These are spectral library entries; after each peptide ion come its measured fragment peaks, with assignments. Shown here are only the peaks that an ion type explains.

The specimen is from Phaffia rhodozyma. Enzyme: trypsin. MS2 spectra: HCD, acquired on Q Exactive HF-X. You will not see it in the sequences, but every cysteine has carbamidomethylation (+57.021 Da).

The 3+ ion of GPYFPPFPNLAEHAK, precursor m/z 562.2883
110.07	26	immonium H
120.08	90	immonium F
127.09	33	a2+
129.10	20	y1-H2O+
136.08	63	immonium Y
147.11	17	y1+
155.08	51	b2+
200.14	10	y2-H2O+
209.10	10	int HA
212.10	15	int PN
217.13	24	int FP-CO
218.15	13	y2+
245.13	14	int FP
290.15	11	a3+
318.14	47	b3+
342.18	13	int FPP
355.21	17	y3+
431.73	10	y8-NH3++
437.22	20	a4+
440.24	29	y8++
465.21	15	b4+
484.25	10	y4+
555.29	24	y5+
610.82	100	y11++
659.32	16	b6+
668.37	15	y6+
778.39	16	a7+
782.41	14	y7+
806.39	14	b7+
879.47	42	y8+
1123.59	14	y10+
How sure: high, 99%

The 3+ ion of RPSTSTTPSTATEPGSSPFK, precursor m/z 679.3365
129.10	9	y1-H2O+
268.13	16	int PST-H2O
286.14	12	int PST
357.18	15	b7-H2O++
360.19	19	y7++
391.23	18	y3+
478.26	9	y4+
499.75	10	b10-H2O++
535.27	11	b11-H2O++
622.32	9	y6+
630.32	13	b6+
703.37	12	a7+
713.35	15	b7-H2O+
719.37	100	y7+
731.37	78	b7+
848.41	9	y8+
915.45	14	b9+
949.46	19	y9+
998.49	14	b10-H2O+
1020.50	8	y10+
How sure: high, 99%